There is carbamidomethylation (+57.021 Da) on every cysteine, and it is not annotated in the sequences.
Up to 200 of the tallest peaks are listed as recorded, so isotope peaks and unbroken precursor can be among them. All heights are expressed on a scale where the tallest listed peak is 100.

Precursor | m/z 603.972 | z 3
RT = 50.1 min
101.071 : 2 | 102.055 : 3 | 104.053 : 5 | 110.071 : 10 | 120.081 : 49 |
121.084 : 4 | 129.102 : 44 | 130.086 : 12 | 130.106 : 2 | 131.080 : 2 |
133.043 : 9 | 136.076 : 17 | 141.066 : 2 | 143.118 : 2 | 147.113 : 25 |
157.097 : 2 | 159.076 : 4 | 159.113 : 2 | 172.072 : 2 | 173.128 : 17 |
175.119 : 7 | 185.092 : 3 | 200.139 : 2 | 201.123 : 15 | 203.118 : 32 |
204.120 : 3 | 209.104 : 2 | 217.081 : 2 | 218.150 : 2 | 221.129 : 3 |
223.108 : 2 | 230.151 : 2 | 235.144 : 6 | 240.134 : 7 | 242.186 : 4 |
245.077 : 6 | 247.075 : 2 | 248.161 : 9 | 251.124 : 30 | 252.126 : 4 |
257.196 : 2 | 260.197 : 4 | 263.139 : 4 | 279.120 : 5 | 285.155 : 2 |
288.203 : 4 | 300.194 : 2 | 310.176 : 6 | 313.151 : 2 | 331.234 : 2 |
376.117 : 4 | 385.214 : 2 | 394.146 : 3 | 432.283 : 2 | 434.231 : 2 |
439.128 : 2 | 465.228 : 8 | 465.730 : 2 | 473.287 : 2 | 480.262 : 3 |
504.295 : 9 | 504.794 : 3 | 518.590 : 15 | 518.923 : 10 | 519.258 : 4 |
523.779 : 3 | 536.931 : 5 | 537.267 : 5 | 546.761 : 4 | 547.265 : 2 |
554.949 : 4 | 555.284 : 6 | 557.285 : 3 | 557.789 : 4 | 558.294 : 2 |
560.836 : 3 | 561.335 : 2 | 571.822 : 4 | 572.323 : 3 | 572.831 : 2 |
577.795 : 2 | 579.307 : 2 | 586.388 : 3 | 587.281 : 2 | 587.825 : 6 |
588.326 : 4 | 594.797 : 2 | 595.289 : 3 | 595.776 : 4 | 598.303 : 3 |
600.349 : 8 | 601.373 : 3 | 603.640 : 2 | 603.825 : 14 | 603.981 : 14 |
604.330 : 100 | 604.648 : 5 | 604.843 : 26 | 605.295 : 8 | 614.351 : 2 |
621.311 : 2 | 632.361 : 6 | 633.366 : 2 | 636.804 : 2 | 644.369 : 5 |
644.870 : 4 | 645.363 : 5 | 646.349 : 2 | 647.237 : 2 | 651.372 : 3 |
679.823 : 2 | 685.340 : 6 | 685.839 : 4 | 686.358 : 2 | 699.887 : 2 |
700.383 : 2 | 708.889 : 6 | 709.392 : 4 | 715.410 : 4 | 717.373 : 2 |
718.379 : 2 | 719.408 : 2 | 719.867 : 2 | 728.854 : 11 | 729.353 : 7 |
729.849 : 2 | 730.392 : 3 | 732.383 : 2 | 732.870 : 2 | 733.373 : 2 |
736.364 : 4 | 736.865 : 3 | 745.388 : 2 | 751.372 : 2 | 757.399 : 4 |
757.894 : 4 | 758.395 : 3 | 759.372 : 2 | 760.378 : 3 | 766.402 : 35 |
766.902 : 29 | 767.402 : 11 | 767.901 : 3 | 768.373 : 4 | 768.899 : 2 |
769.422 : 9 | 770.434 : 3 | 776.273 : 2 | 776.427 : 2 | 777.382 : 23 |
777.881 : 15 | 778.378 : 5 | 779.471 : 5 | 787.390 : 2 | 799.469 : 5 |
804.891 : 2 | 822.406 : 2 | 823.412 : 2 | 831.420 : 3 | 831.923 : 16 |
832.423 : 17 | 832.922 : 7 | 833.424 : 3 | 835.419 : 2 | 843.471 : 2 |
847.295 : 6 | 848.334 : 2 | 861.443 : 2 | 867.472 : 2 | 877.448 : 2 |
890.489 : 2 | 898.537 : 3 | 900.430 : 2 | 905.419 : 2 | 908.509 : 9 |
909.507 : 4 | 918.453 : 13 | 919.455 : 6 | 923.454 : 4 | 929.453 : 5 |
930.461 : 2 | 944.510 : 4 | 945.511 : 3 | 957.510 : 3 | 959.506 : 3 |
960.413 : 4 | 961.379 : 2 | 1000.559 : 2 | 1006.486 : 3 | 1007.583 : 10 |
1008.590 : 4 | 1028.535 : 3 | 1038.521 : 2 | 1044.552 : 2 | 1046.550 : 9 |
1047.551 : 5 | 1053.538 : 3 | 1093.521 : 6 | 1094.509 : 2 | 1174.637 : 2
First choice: FMDEIKKGTDANEALK (confident)
Modifications: none | Elemental formula: C78H128N20O27S | Calculated monoisotopic mass: 1808.8978 Da | Matched intensity: 36% | Cleavages seen: 12 of 15 | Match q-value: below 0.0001
Identified fragments: {"102.055": "imm(E)", "104.053": "imm(M)", "120.081": "imm(F)", "121.084": "imm(F) iso1", "129.102": "y1-H2O", "130.086": "y1-NH3", "130.106": "y1-H2O iso1", "147.113": "y1", "242.186": "y2-H2O", "251.124": "a2", "252.126": "a2 iso1", "260.197": "y2", "279.120": "b2", "331.234": "y3", "376.117": "int(MDE)", "394.146": "b3", "523.779": "y10++", "554.949": "y15+++", "555.284": "y15+++ iso1", "579.307": "y11-NH3++", "587.825": "y11++", "588.326": "y11++ iso1", "598.303": "prec-NH3+++", "644.369": "y12++", "644.870": "y12++ iso1", "645.363": "y6", "699.887": "y13-H2O++", "700.383": "y13-H2O++ iso1", "708.889": "y13++", "709.392": "y13++ iso1", "757.399": "y14-H2O++", "757.894": "y14-NH3++", "758.395": "y14-NH3++ iso1", "760.378": "y7", "766.402": "y14++", "766.902": "y14++ iso1", "767.402": "y14++ iso2", "767.901": "y14++ iso3", "831.923": "y15++", "832.423": "y15++ iso1", "832.922": "y15++ iso2", "833.424": "y15++ iso3", "918.453": "y9", "919.455": "y9 iso1", "1028.535": "y10-H2O", "1046.550": "y10", "1047.551": "y10 iso1", "1174.637": "y11"}

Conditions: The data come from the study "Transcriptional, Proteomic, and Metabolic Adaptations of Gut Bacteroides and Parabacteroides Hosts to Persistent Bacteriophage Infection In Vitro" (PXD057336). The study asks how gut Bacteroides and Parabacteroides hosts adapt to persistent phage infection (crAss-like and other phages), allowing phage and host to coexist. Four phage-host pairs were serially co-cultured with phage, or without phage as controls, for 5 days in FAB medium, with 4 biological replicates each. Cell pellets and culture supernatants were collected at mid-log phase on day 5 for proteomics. Proteolytic enzyme: trypsin. Instrument used: Orbitrap Exploris 480. Fragmentation used: HCD.